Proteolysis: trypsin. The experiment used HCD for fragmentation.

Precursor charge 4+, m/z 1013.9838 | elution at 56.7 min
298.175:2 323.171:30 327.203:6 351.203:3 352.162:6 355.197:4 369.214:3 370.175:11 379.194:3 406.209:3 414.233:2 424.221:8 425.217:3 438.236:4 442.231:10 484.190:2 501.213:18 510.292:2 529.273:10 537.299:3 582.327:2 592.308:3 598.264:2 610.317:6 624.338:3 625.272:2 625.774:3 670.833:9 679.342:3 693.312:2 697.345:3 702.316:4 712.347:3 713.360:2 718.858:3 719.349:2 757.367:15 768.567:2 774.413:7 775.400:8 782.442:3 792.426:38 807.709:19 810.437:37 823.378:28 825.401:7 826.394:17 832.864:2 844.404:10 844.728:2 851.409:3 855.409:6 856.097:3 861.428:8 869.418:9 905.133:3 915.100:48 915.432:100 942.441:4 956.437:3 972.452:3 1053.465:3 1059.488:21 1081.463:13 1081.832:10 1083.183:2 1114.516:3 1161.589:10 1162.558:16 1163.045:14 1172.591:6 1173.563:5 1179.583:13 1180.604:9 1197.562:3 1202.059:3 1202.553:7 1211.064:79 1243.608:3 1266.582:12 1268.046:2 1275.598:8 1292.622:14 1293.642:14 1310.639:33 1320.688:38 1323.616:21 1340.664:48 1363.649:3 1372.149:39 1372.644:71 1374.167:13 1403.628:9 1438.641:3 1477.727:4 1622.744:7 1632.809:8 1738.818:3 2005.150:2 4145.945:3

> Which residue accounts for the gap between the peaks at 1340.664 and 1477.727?
A gap of 137.063 fits histidine (H), residue mass 137.059.

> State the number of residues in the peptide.
Residue count: 40.

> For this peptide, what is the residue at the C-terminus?
Arginine (R)

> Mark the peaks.
529.273,y4
757.367,y6
379.194,y6²⁺
844.404,y7
972.452,y8
1059.488,y9
1172.591,y10
1243.608,y11
1340.664,y12
670.833,y12²⁺
1477.727,y13
826.394,y15²⁺
1738.818,y16
1211.064,y23²⁺
807.709,y23³⁺
1323.616,y25²⁺
1372.149,y26²⁺
915.100,y26³⁺
1081.832,y31³⁺
355.197,b4
442.231,b5
610.317,b7
697.345,b8
810.437,b9
1179.583,b13
1310.639,b14
1632.809,b17
370.175,y6-H2O²⁺
1202.059,y23-H2O²⁺
1202.553,y23-NH3²⁺
1266.582,y24-NH3²⁺
1363.649,y26-NH3²⁺
424.221,b5-H2O
592.308,b7-H2O
679.342,b8-H2O
792.426,b9-H2O
1161.589,b13-H2O
1162.558,b13-NH3
1292.622,b14-H2O
327.203,a4
414.233,a5
582.327,a7
782.442,a9
298.175,internal PIS
323.171,internal PPQ
369.214,internal ISPA
501.213,internal PGSQM
598.264,internal PGSQMP
915.432,y26³⁺+i
1372.644,y26²⁺+i

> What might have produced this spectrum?
SGPISPASIPGSQMPPQPPGSQSESSSHPALSQSPMPQER - 0.99

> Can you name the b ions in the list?
b4, b5, b7, b8, b9, b13, b14 and b17.

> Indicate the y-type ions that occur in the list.
y4, y6, y7, y8, y9, y10, y11, y12, y13, y15, y16, y23, y25, y26 and y31.

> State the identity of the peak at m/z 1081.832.
Ion: y31³⁺. m/z: 1081.832. Corresponds to the last 31 residues (PGSQMPPQPPGSQSESSSHPALSQSPMPQER), charge 3+.